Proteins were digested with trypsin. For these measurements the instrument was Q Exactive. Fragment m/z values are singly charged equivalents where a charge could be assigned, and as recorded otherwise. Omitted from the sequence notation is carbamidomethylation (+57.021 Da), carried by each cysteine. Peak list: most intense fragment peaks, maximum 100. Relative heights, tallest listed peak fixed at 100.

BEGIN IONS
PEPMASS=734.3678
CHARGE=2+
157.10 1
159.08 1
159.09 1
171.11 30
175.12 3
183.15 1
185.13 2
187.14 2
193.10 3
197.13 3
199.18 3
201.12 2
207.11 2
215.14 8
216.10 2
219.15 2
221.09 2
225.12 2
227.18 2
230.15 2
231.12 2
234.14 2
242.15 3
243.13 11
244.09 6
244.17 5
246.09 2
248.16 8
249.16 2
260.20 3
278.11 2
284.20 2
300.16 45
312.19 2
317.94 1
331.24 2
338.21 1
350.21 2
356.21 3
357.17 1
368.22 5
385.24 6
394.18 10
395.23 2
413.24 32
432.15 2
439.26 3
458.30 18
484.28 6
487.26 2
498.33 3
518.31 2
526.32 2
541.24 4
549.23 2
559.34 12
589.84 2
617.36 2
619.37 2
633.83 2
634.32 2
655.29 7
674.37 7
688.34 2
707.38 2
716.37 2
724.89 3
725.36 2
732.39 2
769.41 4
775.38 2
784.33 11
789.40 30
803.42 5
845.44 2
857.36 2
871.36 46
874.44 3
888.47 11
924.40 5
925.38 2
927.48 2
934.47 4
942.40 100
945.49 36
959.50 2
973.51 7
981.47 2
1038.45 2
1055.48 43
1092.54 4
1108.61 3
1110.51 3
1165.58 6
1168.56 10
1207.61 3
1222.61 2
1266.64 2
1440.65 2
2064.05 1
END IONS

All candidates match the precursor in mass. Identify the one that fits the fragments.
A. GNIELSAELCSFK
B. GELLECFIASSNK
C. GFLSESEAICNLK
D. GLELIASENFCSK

GLELIASENFCSK, option D. b and y ions matched: 2 for A, 4 for B, 2 for C and 14 for D.

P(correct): 90%
What each peak is:
234.14,y2
394.18,y3
541.24,y4
655.29,y5
784.33,y6
871.36,y7
942.40,y8
1055.48,y9
1168.56,y10
171.11,b2
300.16,b3
413.24,b4
526.32,b5
927.48,b9
925.38,y8-NH3
1038.45,y9-NH3
395.23,b4-H2O
385.24,a4
498.33,a5
725.36,prec-H2O^2+
159.08,internal AS
185.13,internal IA
199.18,internal LI-CO
215.14,internal LE-CO
216.10,internal EN-CO
225.12,internal LE-H2O
227.18,internal LI
243.13,internal LE
244.09,internal EN
338.21,internal LEL-H2O
356.21,internal LEL